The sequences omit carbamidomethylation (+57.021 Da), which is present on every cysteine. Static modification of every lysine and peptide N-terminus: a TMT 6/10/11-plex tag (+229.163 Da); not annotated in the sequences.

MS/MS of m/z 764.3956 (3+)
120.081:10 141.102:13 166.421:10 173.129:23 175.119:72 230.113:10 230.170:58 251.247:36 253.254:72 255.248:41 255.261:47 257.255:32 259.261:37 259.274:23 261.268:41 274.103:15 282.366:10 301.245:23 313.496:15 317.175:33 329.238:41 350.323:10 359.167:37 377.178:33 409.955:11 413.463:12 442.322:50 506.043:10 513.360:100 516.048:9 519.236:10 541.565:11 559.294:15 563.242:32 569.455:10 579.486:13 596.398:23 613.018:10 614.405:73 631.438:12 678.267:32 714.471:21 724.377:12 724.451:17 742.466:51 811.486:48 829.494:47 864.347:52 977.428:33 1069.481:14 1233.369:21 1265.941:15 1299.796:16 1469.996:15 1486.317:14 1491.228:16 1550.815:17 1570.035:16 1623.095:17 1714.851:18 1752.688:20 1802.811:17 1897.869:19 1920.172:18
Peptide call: VLATQSIDGTVLWDADSDR, probability 0.99
PTMs: only the fixed ones
Formula: C96[13C]4H160N25[15N]O35
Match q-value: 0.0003
Source protein: VWFD domain-containing protein (MGAL_10B075027, A0A8B6DL53)
Protein's organism: Mytilus galloprovincialis
Peaks accounted for: 175.119 = y1, 230.113 = int TQ, 230.170 = intact tag, 274.103 = int DGT, 301.245 = a1, 329.238 = b1, 359.167 = y3-H2O, 377.178 = y3, 442.322 = b2, 513.360 = b3, 563.242 = y5, 596.398 = b4-H2O, 614.405 = b4, 678.267 = y6, 714.471 = a5, 724.451 = b5-H2O, 742.466 = b5, 811.486 = b6-H2O, 829.494 = b6, 864.347 = y7, 977.428 = y8

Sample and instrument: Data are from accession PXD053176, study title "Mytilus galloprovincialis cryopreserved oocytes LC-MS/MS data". Organism of origin: Mytilus galloprovincialis. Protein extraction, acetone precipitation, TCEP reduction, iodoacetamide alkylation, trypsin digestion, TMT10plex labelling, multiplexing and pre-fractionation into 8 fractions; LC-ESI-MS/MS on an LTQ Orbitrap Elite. Recorded for this sample: material: oocytes; multiplexed conditions: seawater control, DMSO 1.5 M, ethylene glycol 1.5 M, each cryoprotectant with flash freezing or monitored slow freezing; fraction: 4. The proteins underwent trypsin digestion. Acquired on LTQ Orbitrap Elite.